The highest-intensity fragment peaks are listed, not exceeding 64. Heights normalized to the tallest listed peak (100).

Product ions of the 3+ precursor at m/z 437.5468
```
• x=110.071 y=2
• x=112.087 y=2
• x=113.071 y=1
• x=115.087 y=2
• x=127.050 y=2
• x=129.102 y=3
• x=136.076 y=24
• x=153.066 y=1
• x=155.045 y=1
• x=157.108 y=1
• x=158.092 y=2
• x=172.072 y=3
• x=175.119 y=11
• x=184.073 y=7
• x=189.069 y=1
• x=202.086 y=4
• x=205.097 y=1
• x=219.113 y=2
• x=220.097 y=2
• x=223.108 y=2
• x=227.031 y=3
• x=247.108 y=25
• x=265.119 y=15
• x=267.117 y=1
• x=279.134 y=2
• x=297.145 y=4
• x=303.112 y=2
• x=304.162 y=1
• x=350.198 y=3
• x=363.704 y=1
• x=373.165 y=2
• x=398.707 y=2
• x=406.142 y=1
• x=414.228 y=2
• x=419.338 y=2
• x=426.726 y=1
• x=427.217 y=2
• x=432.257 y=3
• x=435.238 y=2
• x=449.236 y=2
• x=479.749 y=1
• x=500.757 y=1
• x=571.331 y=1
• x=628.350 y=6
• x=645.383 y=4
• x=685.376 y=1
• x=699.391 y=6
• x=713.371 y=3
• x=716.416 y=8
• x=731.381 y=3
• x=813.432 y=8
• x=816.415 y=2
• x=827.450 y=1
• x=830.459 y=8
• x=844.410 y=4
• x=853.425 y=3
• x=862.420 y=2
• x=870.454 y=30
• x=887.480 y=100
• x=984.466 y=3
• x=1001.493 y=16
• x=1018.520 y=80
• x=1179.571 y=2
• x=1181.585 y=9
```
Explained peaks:
| m/z | ion |
|---|---|
| 887.48 | y8 |
| 1018.52 | y9 |
| 870.45 | y8-NH3 |
| 136.08 | imm Y |
| 1001.49 | y9-NH3 |
| 265.12 | a2 |
| 175.12 | y1 |
| 1181.59 | y10 |
| 830.46 | y7 |
| 716.42 | y6 |
| 813.43 | y7-NH3 |
| 628.35 | y5-NH3 |
| 699.39 | y6-NH3 |
| 645.38 | y5 |
| 350.20 | y6-NH3^2 |
| 172.07 | internal GN |
| 432.26 | y3 |
| 435.24 | y8-H2O^2 |
| 112.09 | imm R-NH3 |
| 303.11 | internal MGN |
| 158.09 | y1-NH3 |
| 406.14 | b3-H2O |
| 157.11 | y1-H2O |
| 571.33 | y4-NH3 |
| 500.76 | y9-H2O^2 |
| 304.16 | y2 |
| 189.07 | internal MG |
Rank 1: EYMGNAGRKER (99%)
Mods: none
Calculated monoisotopic mass: 1309.6197 Da
Share of listed intensity explained: 77%
Bonds covered: 9 of 10
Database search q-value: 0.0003
Measured neutral mass: 1309.619 Da

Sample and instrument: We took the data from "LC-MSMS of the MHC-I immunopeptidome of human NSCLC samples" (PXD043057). The biological source of the sample is Homo sapiens. Conditions of this sample: material: lung tumor tissue; clinical group: non-small cell lung carcinoma; extract: MHC class I immunoprecipitation (W6/32), eluted peptides. Digestion protocol: none (no protease). Measured on orbitrap.